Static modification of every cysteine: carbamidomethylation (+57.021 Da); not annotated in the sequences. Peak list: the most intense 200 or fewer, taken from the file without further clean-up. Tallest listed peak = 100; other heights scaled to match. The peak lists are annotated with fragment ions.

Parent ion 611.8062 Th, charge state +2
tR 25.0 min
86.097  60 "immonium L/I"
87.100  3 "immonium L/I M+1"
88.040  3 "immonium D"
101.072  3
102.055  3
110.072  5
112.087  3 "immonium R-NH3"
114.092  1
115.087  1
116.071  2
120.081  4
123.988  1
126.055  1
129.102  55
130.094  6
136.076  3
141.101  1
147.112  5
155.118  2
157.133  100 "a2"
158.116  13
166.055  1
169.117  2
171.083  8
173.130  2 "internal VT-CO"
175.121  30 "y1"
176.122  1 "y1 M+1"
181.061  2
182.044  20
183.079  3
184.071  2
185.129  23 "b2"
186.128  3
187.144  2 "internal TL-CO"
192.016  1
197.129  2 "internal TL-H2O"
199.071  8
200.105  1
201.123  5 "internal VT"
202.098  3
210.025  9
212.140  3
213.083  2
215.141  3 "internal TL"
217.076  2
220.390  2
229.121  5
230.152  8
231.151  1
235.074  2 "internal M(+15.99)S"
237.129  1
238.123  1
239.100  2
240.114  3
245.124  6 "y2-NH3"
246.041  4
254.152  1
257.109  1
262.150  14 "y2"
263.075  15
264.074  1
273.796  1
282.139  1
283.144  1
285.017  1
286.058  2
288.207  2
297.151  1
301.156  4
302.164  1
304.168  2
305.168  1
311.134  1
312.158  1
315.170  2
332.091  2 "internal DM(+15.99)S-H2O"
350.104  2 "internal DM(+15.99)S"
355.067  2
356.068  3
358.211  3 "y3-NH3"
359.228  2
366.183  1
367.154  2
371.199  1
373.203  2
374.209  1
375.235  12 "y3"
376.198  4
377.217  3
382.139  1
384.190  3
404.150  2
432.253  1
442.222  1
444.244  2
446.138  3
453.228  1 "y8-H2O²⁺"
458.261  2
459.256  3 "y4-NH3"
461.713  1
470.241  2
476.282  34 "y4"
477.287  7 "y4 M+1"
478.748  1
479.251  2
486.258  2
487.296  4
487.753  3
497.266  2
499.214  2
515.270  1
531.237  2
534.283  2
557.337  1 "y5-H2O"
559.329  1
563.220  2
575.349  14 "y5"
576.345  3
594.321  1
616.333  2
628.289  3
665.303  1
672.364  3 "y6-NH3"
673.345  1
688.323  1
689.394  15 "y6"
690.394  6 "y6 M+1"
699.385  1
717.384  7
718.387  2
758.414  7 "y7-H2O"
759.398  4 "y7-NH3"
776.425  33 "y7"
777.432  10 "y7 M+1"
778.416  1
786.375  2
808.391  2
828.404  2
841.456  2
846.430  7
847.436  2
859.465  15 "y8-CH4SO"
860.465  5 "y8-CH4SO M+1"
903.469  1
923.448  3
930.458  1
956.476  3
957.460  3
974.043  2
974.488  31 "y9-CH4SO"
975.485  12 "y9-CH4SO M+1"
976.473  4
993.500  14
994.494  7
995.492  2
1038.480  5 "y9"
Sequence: AIDM(+15.99)SNVTLSR
Confidence: very high
Chemical formula: C49H87N15O19S; Calculated mass: 1221.6023 Da; Precursor error: -3.7 ppm; Bond coverage: 8 of 10; From protein: Ryanodine receptor 2 (Ryr2, E9Q401); Neutral mass: 1221.598 Da

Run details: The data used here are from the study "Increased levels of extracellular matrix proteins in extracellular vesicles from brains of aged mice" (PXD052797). The biological material was derived from Mus musculus. The sample: strain: C57BL/6J; material: brain extracellular vesicles. For digestion, trypsin was used. Run on Q Exactive HF.